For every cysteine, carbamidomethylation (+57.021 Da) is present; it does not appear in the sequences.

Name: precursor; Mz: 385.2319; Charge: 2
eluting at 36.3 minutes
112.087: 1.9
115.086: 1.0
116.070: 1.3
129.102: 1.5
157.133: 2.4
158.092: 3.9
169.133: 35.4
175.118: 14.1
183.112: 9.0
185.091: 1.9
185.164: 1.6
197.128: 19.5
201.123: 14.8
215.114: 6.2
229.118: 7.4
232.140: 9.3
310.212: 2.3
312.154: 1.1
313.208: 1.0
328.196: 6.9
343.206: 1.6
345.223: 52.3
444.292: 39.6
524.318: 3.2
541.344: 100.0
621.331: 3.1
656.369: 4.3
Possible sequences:
* IDPVIGR	65%
* LDPVIGR	30%
I/L variants: identical fragment masses.
Observed mass: 768.449 Da
Ions assigned for the leading candidate: 112.087 = imm. R-17, 158.092 = y1-17, 169.133 = internal PV-28, 175.118 = y1, 197.128 = internal PV, 201.123 = a2, 215.114 = y2-17, 229.118 = b2, 232.140 = y2, 310.212 = internal PVI, 312.154 = internal DPV, 328.196 = y3-17, 345.223 = y3, 444.292 = y4, 524.318 = y5-17, 541.344 = y5, 656.369 = y6

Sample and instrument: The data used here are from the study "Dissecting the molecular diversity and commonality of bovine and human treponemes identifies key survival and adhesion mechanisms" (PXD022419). Conditions of this sample: material: cell pellet. Digestion protease: trypsin. The data come from Q Exactive.